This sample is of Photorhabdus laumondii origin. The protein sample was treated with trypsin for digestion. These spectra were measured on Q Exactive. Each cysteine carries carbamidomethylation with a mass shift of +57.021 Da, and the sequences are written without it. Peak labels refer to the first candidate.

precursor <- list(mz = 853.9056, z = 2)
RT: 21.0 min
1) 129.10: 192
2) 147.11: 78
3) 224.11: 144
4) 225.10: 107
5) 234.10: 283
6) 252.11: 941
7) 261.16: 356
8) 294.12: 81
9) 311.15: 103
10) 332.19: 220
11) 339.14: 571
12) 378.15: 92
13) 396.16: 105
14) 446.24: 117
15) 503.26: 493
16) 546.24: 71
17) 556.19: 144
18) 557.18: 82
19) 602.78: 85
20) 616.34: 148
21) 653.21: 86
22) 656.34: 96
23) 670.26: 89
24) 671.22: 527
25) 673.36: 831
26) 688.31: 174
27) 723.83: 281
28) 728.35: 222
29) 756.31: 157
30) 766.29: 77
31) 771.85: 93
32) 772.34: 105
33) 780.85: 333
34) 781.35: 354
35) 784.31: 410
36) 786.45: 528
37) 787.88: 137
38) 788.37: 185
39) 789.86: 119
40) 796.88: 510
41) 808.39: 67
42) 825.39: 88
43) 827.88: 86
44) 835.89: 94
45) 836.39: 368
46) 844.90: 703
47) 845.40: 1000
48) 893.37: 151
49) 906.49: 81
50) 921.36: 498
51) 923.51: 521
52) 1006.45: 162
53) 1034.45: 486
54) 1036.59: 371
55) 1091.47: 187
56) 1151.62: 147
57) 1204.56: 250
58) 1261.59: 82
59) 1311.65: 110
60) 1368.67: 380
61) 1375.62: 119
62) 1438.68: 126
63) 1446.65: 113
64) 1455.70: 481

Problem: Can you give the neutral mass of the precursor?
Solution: 1705.797 Da, from (m/z − 1.00728) × 2.

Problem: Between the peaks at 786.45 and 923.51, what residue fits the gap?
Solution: For a gap of 137.06, the match is histidine (H), with residue mass 137.06.

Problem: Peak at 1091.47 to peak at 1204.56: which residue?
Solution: Between the peaks lies a gap of 113.09, matching leucine or isoleucine (L/I), for which the residue mass is 113.08.

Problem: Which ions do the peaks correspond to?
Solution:
y1 +K 147.11
y2 +N 261.16
y3 +A 332.19
y4 +N 446.24
y5 +G 503.26
y6 +L 616.34
y7 +G 673.36
y8 +L 786.45
y9 +H 923.51
y10 +I 1036.59
y11 +D 1151.62
y12 +C 1311.65
y13 +G 1368.67
y14 +S 1455.70
y14(2+) 728.35
y15(2+) +H 796.88
y16(2+) +G 825.39
b3 +GGH 252.11
b4 +S 339.14
b5 +G 396.16
b6 +C 556.19
b7 +D 671.22
b8 +I 784.31
b9 +H 921.36
b10 +L 1034.45
b11 +G 1091.47
b11(2+) 546.24
b12 +L 1204.56
b12(2+) 602.78
b14 +GN 1375.62
b14(2+) 688.31
b15 +A 1446.65
b15(2+) 723.83
b16(2+) +N 780.85
y1-H2O 129.10
y9-NH3 906.49
y14-NH3 1438.68
y15-H2O(2+) 787.88
y15-NH3(2+) 788.37
b3-H2O 234.10
b5-H2O 378.15
b7-H2O 653.21
b8-H2O 766.29
b16-H2O(2+) 771.85
b16-NH3(2+) 772.34
a3 224.11
a4 311.15
a8 756.31
a9 893.37
a10 1006.45
precursor-H2O(2+) 844.90
precursor-NH3(2+) 845.40
int. HS 225.10
b16(2+) isotope 781.35

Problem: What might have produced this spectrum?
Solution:
1. GGHSGCDIHLGLGNANK (confident, 99%)

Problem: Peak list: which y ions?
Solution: y1, y2, y3, y4, y5, y6, y7, y8, y9, y10, y11, y12, y13, y14, y15 and y16.

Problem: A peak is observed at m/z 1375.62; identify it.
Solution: m/z: 1375.62 | Ion: b14 | Description: the first 14 residues (GGHSGCDIHLGLGN), charge 1+

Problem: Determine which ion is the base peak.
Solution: The peak at m/z 845.40 is precursor-NH3(2+): the whole peptide after loss of ammonia.